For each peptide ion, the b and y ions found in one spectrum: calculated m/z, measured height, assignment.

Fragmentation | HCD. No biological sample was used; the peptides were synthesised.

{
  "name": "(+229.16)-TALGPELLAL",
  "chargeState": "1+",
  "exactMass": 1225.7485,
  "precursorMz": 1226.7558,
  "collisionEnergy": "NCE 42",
  "msms": {"203.1390": [100, "y(2)+"],"331.2179": [7100, "b(1)+"],"402.2550": [10000, "b(2)+"],"515.3391": [3799, "b(3)+"],"572.3605": [2900, "b(4)+"],"669.4133": [200, "b(5)+"],"798.4559": [2100, "b(6)+"],"911.5400": [400, "b(7)+"]}
}

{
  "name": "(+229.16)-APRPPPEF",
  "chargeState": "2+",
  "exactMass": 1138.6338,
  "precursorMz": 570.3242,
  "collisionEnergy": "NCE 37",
  "msms": {"166.0863": [1061, "y(1)+"],"301.2073": [8638, "b(1)+"],"326.2106": [757, "b(4)++"],"374.7370": [909, "b(5)++"],"392.1816": [2122, "y(3)+"],"423.2634": [1515, "b(6)++"],"487.7847": [5151, "b(7)++"],"489.2344": [7119, "y(4)+"],"554.3612": [3181, "b(3)+"],"586.2871": [10000, "y(5)+"],"839.4410": [6514, "y(7)+"]}
}

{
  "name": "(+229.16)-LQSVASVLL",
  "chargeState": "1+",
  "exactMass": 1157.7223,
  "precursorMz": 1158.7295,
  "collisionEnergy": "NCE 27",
  "msms": {"343.2543": [1000, "b(1)+"],"471.3128": [1700, "b(2)+"],"558.3448": [1801, "b(3)+"],"657.4133": [4700, "b(4)+"],"728.4504": [5200, "b(5)+"],"815.4824": [5400, "b(6)+"],"816.4825": [300, "y(8)+"],"914.5508": [10000, "b(7)+"],"1027.6349": [8701, "b(8)+"]}
}

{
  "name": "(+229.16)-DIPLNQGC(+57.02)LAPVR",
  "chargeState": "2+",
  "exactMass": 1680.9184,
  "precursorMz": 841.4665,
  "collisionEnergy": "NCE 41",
  "msms": {"175.1190": [1400, "y(1)+"],"345.1971": [10000, "b(1)+"],"371.2401": [900, "y(3)+"],"442.2773": [600, "y(4)+"],"458.2812": [2300, "b(2)+"],"555.3340": [600, "b(3)+"],"668.4180": [800, "b(4)+"],"715.3920": [200, "y(6)+"],"772.4134": [500, "y(7)+"],"782.4610": [500, "b(5)+"],"900.4720": [300, "y(8)+"],"910.5195": [200, "b(6)+"],"967.5410": [300, "b(7)+"],"1014.5150": [400, "y(9)+"],"1127.5990": [400, "y(10)+"],"1224.6517": [1500, "y(11)+"],"1337.7358": [800, "y(12)+"]}
}

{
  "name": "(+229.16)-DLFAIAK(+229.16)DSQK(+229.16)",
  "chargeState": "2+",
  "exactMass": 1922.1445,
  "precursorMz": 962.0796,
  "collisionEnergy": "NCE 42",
  "msms": {"345.1971": [10000, "b(1)+"],"376.2757": [2800, "y(1)+"],"458.2812": [4900, "b(2)+"],"504.3343": [900, "y(2)+"],"532.3292": [200, "y(5)++"],"567.8478": [400, "y(6)++"],"591.3663": [3999, "y(3)+"],"605.3496": [5298, "b(3)+"],"609.3865": [100, "b(7)++"],"624.3898": [300, "y(7)++"],"659.9084": [200, "y(8)++"],"666.9000": [600, "b(8)++"],"676.3867": [6201, "b(4)+"],"706.3933": [1500, "y(4)+"],"789.4708": [2300, "b(5)+"],"789.9846": [400, "y(10)++"],"860.5079": [1000, "b(6)+"],"1063.6511": [900, "y(5)+"],"1134.6884": [1200, "y(6)+"],"1217.7659": [300, "b(7)+"],"1247.7723": [400, "y(7)+"],"1318.8094": [500, "y(8)+"],"1332.7927": [700, "b(8)+"],"1465.8779": [200, "y(9)+"],"1578.9619": [100, "y(10)+"]}
}

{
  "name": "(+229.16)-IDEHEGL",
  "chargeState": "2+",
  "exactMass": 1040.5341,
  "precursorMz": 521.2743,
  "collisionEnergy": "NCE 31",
  "msms": {"132.1019": [500, "y(1)+"],"189.1234": [300, "y(2)+"],"318.1660": [500, "y(3)+"],"362.6950": [6802, "b(4)++"],"427.2163": [10000, "b(5)++"],"455.2249": [700, "y(4)+"],"455.7270": [6001, "b(6)++"],"458.2812": [1899, "b(2)+"],"584.2675": [500, "y(5)+"],"587.3238": [3301, "b(3)+"],"724.3827": [2400, "b(4)+"],"853.4253": [100, "b(5)+"]}
}

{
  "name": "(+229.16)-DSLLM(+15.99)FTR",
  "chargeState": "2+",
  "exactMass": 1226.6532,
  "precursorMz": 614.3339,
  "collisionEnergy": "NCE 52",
  "msms": {"175.1190": [8999, "y(1)+"],"276.1666": [1200, "y(2)+"],"342.1809": [500, "y(5)++"],"345.1971": [7402, "b(1)+"],"423.2350": [1400, "y(3)+"],"432.2292": [10000, "b(2)+"],"545.3132": [9302, "b(3)+"],"658.3973": [3701, "b(4)+"],"805.4327": [200, "b(5)+"]}
}

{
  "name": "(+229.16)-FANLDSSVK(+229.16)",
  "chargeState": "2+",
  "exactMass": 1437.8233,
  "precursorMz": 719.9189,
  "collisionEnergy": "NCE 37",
  "msms": {"376.2757": [10000, "y(1)+"],"377.2386": [5898, "b(1)+"],"448.2757": [3799, "b(2)+"],"475.3441": [1801, "y(2)+"],"562.3187": [4700, "b(3)+"],"649.4082": [8599, "y(4)+"],"675.4027": [2100, "b(4)+"],"764.4351": [3701, "y(5)+"],"790.4297": [7598, "b(5)+"],"964.4937": [2900, "b(7)+"],"991.5621": [2200, "y(7)+"],"1062.5992": [3601, "y(8)+"],"1063.5621": [2600, "b(8)+"]}
}

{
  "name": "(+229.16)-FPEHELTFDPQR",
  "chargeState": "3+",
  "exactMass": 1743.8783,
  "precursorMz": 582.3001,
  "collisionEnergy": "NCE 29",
  "msms": {"175.1190": [1400, "y(1)+"],"370.7001": [5400, "b(4)++"],"377.2386": [400, "b(1)+"],"400.2303": [7500, "y(3)+"],"435.2214": [10000, "b(5)++"],"491.7634": [3000, "b(6)++"],"515.2573": [600, "y(4)+"],"542.2872": [1400, "b(7)++"],"571.7831": [300, "y(9)++"],"603.3340": [3701, "b(3)+"],"662.3256": [1400, "y(5)+"],"673.3349": [4399, "b(9)++"],"740.3929": [1000, "b(4)+"],"763.3734": [3101, "y(6)+"],"785.8906": [100, "b(11)++"],"869.4355": [300, "b(5)+"],"876.4574": [3101, "y(7)+"],"1005.5000": [1300, "y(8)+"]}
}

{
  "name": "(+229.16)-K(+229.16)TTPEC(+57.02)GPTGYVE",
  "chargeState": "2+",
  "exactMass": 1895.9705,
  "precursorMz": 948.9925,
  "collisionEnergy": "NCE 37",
  "msms": {"148.0604": [800, "y(1)+"],"247.1288": [1500, "y(2)+"],"587.4281": [3101, "b(1)+"],"588.3284": [4299, "b(6)++"],"616.8391": [10000, "b(7)++"],"665.3655": [1500, "b(8)++"],"688.4758": [1500, "b(2)+"],"715.8893": [5000, "b(9)++"],"744.4001": [6602, "b(10)++"],"789.5234": [3301, "b(3)+"],"825.9317": [1200, "b(11)++"],"875.4659": [300, "b(12)++"],"1015.6188": [2100, "b(5)+"],"1175.6494": [1000, "b(6)+"],"1232.6709": [1801, "b(7)+"],"1430.7714": [100, "b(9)+"],"1487.7928": [300, "b(10)+"]}
}

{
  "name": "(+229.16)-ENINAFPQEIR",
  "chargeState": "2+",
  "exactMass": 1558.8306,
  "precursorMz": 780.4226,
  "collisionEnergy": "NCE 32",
  "msms": {"175.1190": [4800, "y(1)+"],"288.2030": [7402, "y(2)+"],"359.2128": [3999, "b(1)+"],"417.2456": [500, "y(3)+"],"473.2557": [4399, "b(2)+"],"545.3042": [400, "y(4)+"],"586.3398": [2500, "b(3)+"],"642.3569": [3799, "y(5)+"],"700.3827": [4399, "b(4)+"],"789.4254": [1899, "y(6)+"],"860.4625": [2000, "y(7)+"],"918.4882": [10000, "b(6)+"],"974.5054": [3999, "y(8)+"],"1015.5410": [200, "b(7)+"],"1087.5895": [1801, "y(9)+"],"1143.5996": [800, "b(8)+"],"1201.6324": [3799, "y(10)+"],"1272.6422": [2400, "b(9)+"],"1385.7262": [1600, "b(10)+"]}
}